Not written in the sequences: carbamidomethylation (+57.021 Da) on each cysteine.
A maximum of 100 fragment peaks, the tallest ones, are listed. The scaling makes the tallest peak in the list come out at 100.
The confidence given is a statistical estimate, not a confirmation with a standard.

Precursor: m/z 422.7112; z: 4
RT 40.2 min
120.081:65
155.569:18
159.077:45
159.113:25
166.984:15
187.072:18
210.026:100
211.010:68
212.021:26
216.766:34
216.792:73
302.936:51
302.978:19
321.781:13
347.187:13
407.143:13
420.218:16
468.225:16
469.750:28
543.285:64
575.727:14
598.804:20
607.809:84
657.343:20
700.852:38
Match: TGESVEFVCKRGYR
Confidence: 0.99
Chemical formula: C72H114N22O23S; Precursor error: +0.5 ppm; Explained intensity: 44%; Backbone bonds with an ion: 7 of 13; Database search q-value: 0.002; Protein: Complement factor H (CFH, P08603); Position in protein: 1193-1206; Order taken from the database: T1-G2, C9-R14
Fragment ions: [(120.081, "immonium F"), (159.077, "b2"), (187.072, "internal-GE"), (420.218, "y6²⁺"), (469.750, "y7²⁺"), (543.285, "y8²⁺"), (598.804, "y9-H2O²⁺"), (607.809, "y9²⁺"), (657.343, "y10²⁺"), (700.852, "y11²⁺")]

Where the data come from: The biological material was derived from Homo sapiens. Conditions of this sample: strain: HEK293; material: cells; extract: FLAG immunoprecipitation. Proteins were cut into peptides with trypsin. The instrument in this experiment was Q Exactive HF; ions were fragmented by HCD.